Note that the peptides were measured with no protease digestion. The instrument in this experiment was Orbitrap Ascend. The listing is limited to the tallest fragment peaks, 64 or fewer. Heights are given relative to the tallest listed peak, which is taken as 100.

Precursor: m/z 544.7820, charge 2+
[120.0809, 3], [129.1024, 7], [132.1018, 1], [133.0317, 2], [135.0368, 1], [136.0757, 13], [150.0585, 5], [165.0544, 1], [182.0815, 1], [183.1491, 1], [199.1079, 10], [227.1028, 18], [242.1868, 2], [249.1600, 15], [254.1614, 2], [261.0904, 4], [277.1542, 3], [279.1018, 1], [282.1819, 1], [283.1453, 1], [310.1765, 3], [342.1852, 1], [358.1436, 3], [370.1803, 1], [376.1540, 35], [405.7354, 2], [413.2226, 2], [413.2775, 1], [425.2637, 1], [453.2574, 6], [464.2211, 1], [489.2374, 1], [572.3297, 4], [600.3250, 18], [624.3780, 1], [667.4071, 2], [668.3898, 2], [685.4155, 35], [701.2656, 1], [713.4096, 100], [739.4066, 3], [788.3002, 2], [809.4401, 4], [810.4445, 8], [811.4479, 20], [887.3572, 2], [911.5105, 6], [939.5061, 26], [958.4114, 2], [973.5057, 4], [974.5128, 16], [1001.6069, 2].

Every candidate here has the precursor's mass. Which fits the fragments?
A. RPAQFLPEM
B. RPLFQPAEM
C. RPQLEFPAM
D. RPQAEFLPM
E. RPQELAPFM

RPAQFLPEM, candidate A. b and y ions matched: 10 for A, 5 for B, 3 for C, 4 for D and 3 for E.

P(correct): 99%
Peak identities:
mz,ion
120.0809,Imm-F
150.0585,y1
199.1079,internal-PE-CO
227.1028,internal-PE
254.1614,b2
261.0904,y2-H2O
279.1018,y2
358.1436,y3-H2O
376.1540,y3
405.7354,b7²⁺
425.2637,a4
453.2574,b4
489.2374,y4
572.3297,a5
600.3250,b5
685.4155,a6
713.4096,b6
911.5105,a8
939.5061,b8